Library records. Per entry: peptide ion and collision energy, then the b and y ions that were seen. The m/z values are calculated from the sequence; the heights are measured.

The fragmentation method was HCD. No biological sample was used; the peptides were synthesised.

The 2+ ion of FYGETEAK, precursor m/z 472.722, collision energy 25
MZ = 147.113 | intensity = 11 | assignment = y1+
MZ = 218.150 | intensity = 53 | assignment = y2+
MZ = 311.139 | intensity = 171 | assignment = b2+
MZ = 347.193 | intensity = 8 | assignment = y3+
MZ = 368.160 | intensity = 16 | assignment = b3+
MZ = 399.187 | intensity = 31 | assignment = y7++
MZ = 448.240 | intensity = 46 | assignment = y4+
MZ = 497.203 | intensity = 6 | assignment = b4+
MZ = 577.283 | intensity = 26 | assignment = y5+
MZ = 634.304 | intensity = 1000 | assignment = y6+
MZ = 727.293 | intensity = 3 | assignment = b6+
MZ = 797.368 | intensity = 220 | assignment = y7+

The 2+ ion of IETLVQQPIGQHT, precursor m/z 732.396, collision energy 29
MZ = 120.066 | intensity = 3 | assignment = y1+
MZ = 243.134 | intensity = 643 | assignment = b2+
MZ = 257.124 | intensity = 341 | assignment = y2+
MZ = 326.674 | intensity = 19 | assignment = y6++
MZ = 344.182 | intensity = 789 | assignment = b3+
MZ = 385.183 | intensity = 35 | assignment = y3+
MZ = 390.704 | intensity = 3 | assignment = y7++
MZ = 442.204 | intensity = 353 | assignment = y4+
MZ = 454.733 | intensity = 37 | assignment = y8++
MZ = 457.266 | intensity = 223 | assignment = b4+
MZ = 504.267 | intensity = 37 | assignment = y9++
MZ = 555.289 | intensity = 45 | assignment = y5+
MZ = 556.334 | intensity = 117 | assignment = b5+
MZ = 560.809 | intensity = 13 | assignment = y10++
MZ = 611.333 | intensity = 38 | assignment = y11++
MZ = 652.341 | intensity = 1000 | assignment = y6+
MZ = 672.867 | intensity = 3 | assignment = b12++
MZ = 675.854 | intensity = 7 | assignment = y12++
MZ = 684.393 | intensity = 40 | assignment = b6+
MZ = 780.400 | intensity = 94 | assignment = y7+
MZ = 812.451 | intensity = 41 | assignment = b7+
MZ = 908.458 | intensity = 242 | assignment = y8+
MZ = 1007.527 | intensity = 305 | assignment = y9+
MZ = 1022.588 | intensity = 4 | assignment = b9+
MZ = 1120.611 | intensity = 89 | assignment = y10+
MZ = 1221.659 | intensity = 143 | assignment = y11+
MZ = 1350.701 | intensity = 17 | assignment = y12+

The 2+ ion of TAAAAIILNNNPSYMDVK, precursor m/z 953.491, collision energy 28
MZ = 147.113 | intensity = 115 | assignment = y1+
MZ = 173.092 | intensity = 93 | assignment = b2+
MZ = 244.129 | intensity = 244 | assignment = b3+
MZ = 246.181 | intensity = 254 | assignment = y2+
MZ = 315.166 | intensity = 402 | assignment = b4+
MZ = 361.208 | intensity = 269 | assignment = y3+
MZ = 386.203 | intensity = 1000 | assignment = b5+
MZ = 492.249 | intensity = 262 | assignment = y4+
MZ = 499.287 | intensity = 982 | assignment = b6+
MZ = 612.372 | intensity = 508 | assignment = b7+
MZ = 839.397 | intensity = 640 | assignment = y7+
MZ = 1067.483 | intensity = 273 | assignment = y9+
MZ = 1181.526 | intensity = 837 | assignment = y10+
MZ = 1294.610 | intensity = 967 | assignment = y11+
MZ = 1407.694 | intensity = 700 | assignment = y12+
MZ = 1520.778 | intensity = 136 | assignment = y13+

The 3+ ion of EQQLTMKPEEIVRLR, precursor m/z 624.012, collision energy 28
MZ = 175.119 | intensity = 135 | assignment = y1+
MZ = 258.108 | intensity = 191 | assignment = b2+
MZ = 288.203 | intensity = 27 | assignment = y2+
MZ = 328.732 | intensity = 68 | assignment = y5++
MZ = 386.167 | intensity = 113 | assignment = b3+
MZ = 393.253 | intensity = 72 | assignment = y6++
MZ = 499.251 | intensity = 56 | assignment = b4+
MZ = 506.301 | intensity = 359 | assignment = y8++
MZ = 570.348 | intensity = 250 | assignment = y9++
MZ = 600.299 | intensity = 64 | assignment = b5+
MZ = 635.869 | intensity = 407 | assignment = y10++
MZ = 686.392 | intensity = 1000 | assignment = y11++
MZ = 742.935 | intensity = 726 | assignment = y12++
MZ = 806.964 | intensity = 754 | assignment = y13++
MZ = 1011.595 | intensity = 49 | assignment = y8+